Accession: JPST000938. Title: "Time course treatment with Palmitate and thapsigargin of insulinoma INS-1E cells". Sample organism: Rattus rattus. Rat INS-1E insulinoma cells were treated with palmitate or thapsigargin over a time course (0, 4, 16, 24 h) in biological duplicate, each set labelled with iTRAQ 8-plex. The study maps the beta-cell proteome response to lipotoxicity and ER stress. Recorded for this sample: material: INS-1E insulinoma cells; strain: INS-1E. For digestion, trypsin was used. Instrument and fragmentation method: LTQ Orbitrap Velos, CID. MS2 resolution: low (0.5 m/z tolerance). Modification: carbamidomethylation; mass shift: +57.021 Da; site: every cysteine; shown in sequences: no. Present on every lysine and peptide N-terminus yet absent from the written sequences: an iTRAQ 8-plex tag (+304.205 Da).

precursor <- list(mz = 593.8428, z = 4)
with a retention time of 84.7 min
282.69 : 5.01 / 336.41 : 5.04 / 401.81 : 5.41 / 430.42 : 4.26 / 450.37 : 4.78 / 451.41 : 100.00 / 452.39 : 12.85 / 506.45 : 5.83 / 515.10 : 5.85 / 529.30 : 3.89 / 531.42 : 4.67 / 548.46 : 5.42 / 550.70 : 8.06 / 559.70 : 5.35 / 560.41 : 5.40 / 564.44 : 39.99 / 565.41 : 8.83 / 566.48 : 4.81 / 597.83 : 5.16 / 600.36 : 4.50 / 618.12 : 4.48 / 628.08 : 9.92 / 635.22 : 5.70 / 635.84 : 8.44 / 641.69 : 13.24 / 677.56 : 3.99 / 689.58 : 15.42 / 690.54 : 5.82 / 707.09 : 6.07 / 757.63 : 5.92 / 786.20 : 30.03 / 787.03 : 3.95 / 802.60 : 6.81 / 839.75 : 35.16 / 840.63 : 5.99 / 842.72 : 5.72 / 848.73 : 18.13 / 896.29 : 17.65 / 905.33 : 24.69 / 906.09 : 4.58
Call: LLSAIGTSAIM[+15.9949]DSDLLK, 99%
Mods: oxidation on M11
Chemical formula: C90[13C]14H182N24[15N]2O33S
Calculated monoisotopic mass: 2371.3494 Da
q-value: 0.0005
Order not fixed by the main ion series: L1-L2, S3-A4, S8-A9, I10-D14
Fragment ions: 451.41: y1; 564.44: y2; 839.75: b14-H2O²⁺; 786.20: y12²⁺; 905.33: b15²⁺; 848.73: b14²⁺; 896.29: b15-H2O²⁺; 689.58: b4; 452.39: y1 M+1; 628.08: y8²⁺; 565.41: y2 M+1; 802.60: b5; 707.09: y10²⁺; 757.63: y11²⁺; 690.54: b4 M+1; 842.72: y13²⁺; 531.42: b2; 677.56: y3